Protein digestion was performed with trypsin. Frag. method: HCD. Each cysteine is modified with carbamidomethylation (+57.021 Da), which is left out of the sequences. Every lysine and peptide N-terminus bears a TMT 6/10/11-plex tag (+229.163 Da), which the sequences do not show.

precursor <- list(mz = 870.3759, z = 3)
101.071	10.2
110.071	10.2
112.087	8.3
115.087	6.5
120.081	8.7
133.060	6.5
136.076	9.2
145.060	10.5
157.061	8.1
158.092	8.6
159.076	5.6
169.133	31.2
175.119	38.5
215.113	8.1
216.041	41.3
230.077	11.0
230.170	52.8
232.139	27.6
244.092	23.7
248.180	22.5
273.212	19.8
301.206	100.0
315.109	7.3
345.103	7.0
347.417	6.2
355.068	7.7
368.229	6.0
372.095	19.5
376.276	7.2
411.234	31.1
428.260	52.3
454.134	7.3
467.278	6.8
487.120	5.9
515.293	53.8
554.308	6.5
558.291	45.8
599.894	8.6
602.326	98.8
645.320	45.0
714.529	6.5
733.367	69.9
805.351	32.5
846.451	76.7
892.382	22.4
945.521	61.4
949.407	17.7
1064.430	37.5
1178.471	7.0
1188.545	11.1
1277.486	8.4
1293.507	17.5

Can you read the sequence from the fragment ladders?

Given a precursor m/z of 870.3759 and a charge of 3+, the neutral mass equals 2608.106 Da.

The y ions, taken from the C-terminus, build up from water plus a proton (19.018):
y1 175.119: +156.101 = R
y2 232.139: +57.020 = G
y4 428.260: +196.121 = a gap that could be P + V
y5 515.293: +87.033 = S
y6 602.326: +87.033 = S
y7 733.367: +131.041 = M
y8 846.451: +113.084 = L/I
y9 945.521: +99.070 = V
y10 1188.545: +243.024 = Y(+79.97)
Going from the last y ion to the whole peptide (MH+): 1420.57 = a stretch that the mass alone does not identify

b ladder (N-terminus first), start = proton (1.007):
b1 301.206: +300.199 = A with the terminal +229.16
b3 558.291: +257.085 = a gap that could be C(+57.02) + P, or E + Q
b4 645.320: +87.029 = S
b5 805.351: +160.031 = C(+57.02)
b6 892.382: +87.031 = S
b7 949.407: +57.025 = G
b8 1064.430: +115.023 = D
b9 1178.471: +114.041 = N
b10 1293.507: +115.036 = D

The complement of y 1188.545 lies 128.07 from b 1293.507: Q

Combined: A<gap 257.085>SCSGDNDQY(ph)VLMSS<gap 196.121>GR. These steps give only the mass of each gap. L = Leu or Ile.

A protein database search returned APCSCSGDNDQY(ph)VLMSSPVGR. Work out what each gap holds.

- PC(cam): calculated 257.083, observed 257.085
- PV: calculated 196.121, observed 196.121
Peptide mass: 2608.096 Da (calculated).

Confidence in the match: firm
Peak identities:
ion	m/z
immonium Q	101.071
immonium R-NH3	112.087
immonium Y	136.076
int. SG	145.060
y1-NH3+	158.092
y1+	175.119
y2-NH3+	215.113
immonium Y(ph)	216.041
int. DN	230.077
intact tag	230.170
y2+	232.139
int. DQ	244.092
a1+	273.212
b1+	301.206
int. DND	345.103
int. QY(ph)	372.095
y4-NH3+	411.234
y4+	428.260
int. DQY(ph)	487.120
y5+	515.293
b3+	558.291
y6+	602.326
b4+	645.320
y7+	733.367
b5+	805.351
y8+	846.451
b6+	892.382
y9+	945.521
b7+	949.407
b8+	1064.430
b9+	1178.471
y10+	1188.545
b10+	1293.507